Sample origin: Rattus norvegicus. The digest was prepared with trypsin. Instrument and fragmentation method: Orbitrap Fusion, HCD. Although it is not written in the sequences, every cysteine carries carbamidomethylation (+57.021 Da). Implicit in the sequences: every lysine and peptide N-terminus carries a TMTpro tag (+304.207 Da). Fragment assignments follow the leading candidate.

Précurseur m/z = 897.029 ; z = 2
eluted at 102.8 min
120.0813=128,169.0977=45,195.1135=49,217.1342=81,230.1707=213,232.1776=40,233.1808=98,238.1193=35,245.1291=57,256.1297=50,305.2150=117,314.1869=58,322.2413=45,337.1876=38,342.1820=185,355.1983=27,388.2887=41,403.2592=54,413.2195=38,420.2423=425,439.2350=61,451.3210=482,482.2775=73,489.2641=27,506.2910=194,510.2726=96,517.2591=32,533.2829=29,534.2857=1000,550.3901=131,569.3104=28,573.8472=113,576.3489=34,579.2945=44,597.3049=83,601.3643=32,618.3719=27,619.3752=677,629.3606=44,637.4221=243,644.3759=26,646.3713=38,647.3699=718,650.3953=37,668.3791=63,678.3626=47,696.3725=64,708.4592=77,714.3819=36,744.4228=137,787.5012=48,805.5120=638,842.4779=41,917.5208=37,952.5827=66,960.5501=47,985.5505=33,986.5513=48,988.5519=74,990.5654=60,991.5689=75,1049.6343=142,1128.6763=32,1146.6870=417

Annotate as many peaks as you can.
- 451.3210: y1
- 550.3901: y2
- 637.4221: y3
- 708.4592: y4
- 805.5120: y5
- 403.2592: y5^2
- 952.5827: y6
- 1049.6343: y7
- 1146.6870: y8
- 573.8472: y8^2
- 420.2423: b1
- 534.2857: b2
- 647.3699: b3
- 744.4228: b4
- 988.5519: b6
- 787.5012: y5-H2O
- 1128.6763: y8-H2O
- 517.2591: b2-NH3
- 629.3606: b3-H2O
- 506.2910: a2
- 619.3752: a3
- 960.5501: a6
- 169.0977: internal PA
- 195.1135: internal PP
- 217.1342: internal PF-CO
- 238.1193: internal PAS-H2O
- 245.1291: internal PF
- 256.1297: internal PAS
- 342.1820: internal PPF
- 355.1983: internal PASV
- 413.2195: internal PFPA
- 439.2350: internal PPFP
- 510.2726: internal PPFPA
- 597.3049: internal PPFPAS
- 120.0813: F immonium
- 305.2150: whole tag

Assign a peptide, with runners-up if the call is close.
DNLPPFPASVK
How sure: 99%
Close rivals: none in contention

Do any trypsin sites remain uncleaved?
No missed sites.